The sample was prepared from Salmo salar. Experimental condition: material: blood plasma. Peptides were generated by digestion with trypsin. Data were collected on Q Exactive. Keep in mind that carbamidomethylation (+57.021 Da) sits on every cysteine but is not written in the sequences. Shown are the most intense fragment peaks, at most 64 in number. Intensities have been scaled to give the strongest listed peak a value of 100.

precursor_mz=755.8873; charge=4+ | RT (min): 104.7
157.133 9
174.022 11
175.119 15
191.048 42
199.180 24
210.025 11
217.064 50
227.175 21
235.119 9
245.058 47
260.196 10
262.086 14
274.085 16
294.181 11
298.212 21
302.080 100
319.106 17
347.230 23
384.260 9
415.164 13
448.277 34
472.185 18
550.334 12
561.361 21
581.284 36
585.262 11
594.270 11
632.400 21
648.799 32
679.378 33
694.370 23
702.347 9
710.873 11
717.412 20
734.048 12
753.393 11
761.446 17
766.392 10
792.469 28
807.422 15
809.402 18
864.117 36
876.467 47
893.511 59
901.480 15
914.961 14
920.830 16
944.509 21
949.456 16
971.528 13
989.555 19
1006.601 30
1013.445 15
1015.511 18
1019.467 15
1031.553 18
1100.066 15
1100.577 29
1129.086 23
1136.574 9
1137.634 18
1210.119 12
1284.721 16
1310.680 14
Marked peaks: {"y2": 260.196, "y3": 347.230, "y4": 448.277, "y5": 561.361, "y6": 632.400, "y7": 761.446, "y8": 876.467, "y9": 989.555, "y12": 1310.680, "y18(2+)": 1031.553, "y19(2+)": 1100.066, "y21(2+)": 1210.119, "y24(3+)": 901.480, "b1": 191.048, "b2": 262.086, "b3": 319.106, "y9-H2O": 971.528}
Best hit: [+43.0058]-M[+15.9949]AGLGLYGHYVRPHVGTYLDEAITSIK
Conf.: strong
Other candidates: nothing close
Calculated monoisotopic mass: 3019.5226 Da; Error: -0.8 ppm; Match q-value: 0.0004; Order not shown by the fragments: L4-L6, Y7-G8, Y10-V15, G16-Y18, I26-K27